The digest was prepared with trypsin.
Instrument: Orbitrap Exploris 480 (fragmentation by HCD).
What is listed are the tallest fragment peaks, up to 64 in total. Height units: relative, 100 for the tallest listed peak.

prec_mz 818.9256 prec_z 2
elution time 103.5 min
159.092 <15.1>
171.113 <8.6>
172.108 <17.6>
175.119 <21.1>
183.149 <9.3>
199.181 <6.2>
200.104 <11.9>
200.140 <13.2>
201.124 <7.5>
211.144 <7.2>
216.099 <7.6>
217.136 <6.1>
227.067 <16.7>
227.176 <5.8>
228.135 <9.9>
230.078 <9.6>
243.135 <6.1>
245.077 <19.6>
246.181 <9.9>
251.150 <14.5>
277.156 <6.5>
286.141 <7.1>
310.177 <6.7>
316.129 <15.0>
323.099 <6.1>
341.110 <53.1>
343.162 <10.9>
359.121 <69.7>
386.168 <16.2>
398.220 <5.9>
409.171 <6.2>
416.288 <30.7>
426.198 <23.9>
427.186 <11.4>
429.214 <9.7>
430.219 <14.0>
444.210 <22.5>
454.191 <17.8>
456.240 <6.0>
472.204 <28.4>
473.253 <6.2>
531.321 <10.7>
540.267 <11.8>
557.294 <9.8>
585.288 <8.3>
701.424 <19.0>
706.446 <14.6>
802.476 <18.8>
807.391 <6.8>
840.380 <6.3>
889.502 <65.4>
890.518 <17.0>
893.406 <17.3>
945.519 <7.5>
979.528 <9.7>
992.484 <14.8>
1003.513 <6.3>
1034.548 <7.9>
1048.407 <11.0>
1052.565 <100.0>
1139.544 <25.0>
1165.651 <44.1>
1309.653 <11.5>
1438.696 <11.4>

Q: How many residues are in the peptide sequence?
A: It contains 15 residues.

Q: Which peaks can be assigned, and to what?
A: y2 246.181 | y4 416.288 | y5 531.321 | y7 701.424 | y8 802.476 | y9 889.502 | y10 1052.565 | y11 1165.651 | b2 245.077 | b3 359.121 | b4 472.204 | b5 585.288 | y10-18 1034.548 | b2-18 227.067 | b3-18 341.110 | b4-18 454.191 | a4 444.210 | a5 557.294 | internal GL 171.113 | internal LL-28 199.181 | internal NL-28 200.140 | internal LL 227.176 | internal NL 228.135 | internal DN 230.078 | internal LY 277.156 | internal GLD 286.141 | internal DNL 343.162 | internal YSTG 409.171

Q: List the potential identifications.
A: EDNLLYSTGLDGLVK
Est. probability: 0.99

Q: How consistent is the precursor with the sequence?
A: With a calculated m/z of 818.9251, the error comes to +0.7 ppm.

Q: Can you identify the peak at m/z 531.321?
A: m/z 531.321 is assigned as y5, that is, the last 5 residues (DGLVK), charge 1+.

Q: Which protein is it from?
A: WD repeat-containing protein 89 (101735497, A0A8R1WFU7), residues 96 to 110.